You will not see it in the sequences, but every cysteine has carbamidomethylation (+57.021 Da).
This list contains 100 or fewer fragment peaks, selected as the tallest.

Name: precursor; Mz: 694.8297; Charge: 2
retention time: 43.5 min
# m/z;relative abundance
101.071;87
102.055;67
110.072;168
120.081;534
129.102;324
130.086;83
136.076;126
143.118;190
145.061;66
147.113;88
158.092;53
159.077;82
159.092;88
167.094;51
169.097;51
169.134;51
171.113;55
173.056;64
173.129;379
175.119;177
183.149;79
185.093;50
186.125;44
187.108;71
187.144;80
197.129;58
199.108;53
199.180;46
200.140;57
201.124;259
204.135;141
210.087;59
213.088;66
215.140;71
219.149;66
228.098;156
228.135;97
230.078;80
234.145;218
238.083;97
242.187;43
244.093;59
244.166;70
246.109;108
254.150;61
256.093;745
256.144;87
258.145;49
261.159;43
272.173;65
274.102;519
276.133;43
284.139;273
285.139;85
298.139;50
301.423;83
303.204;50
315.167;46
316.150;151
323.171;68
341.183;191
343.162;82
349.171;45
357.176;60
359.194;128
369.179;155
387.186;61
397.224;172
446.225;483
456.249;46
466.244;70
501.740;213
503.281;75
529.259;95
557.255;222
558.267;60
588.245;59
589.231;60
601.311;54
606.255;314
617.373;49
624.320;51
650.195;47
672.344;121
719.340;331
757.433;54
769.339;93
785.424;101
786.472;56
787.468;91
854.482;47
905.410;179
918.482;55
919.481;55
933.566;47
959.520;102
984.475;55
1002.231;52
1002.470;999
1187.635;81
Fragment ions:
147.113 y1 +K
234.145 y2 +S
349.171 y3 +D
446.225 y4 +P
606.255 y5 +C
719.340 y6 +L
905.410 y7 +W
1002.470 y8 +P
501.740 y8++
173.056 b2 +N(deam)G
274.102 b3 +T
387.186 b4 +L
129.102 y1-H2O
130.086 y1-NH3
588.245 y5-H2O
589.231 y5-NH3
256.093 b3-H2O
369.179 b4-H2O
145.061 a2
246.109 a3
359.194 a4
397.224 internal LPW
557.255 internal PWLC
769.339 internal PWLCPD
159.092 Imm-W
Peptide matches:
1. N(deam)GTLPWLCPDSK | 0.99
Formula: C61H93N15O20S
Monoisotopic mass: 1387.6442 Da
Mass error: +0.5 ppm
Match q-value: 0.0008

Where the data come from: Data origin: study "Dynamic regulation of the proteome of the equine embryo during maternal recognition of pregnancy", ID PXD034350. The sample comes from Equus caballus. The study examines how the proteome and transcriptome of the equine embryo change during maternal recognition of pregnancy. Embryos were collected by uterine flushing from mares on days 10 to 13 after ovulation, and proteins were compared mainly between small (≤5 mm) and large (≥7 mm) embryos. The protease here was trypsin. Note that the data were acquired on Q Exactive HF with HCD fragmentation.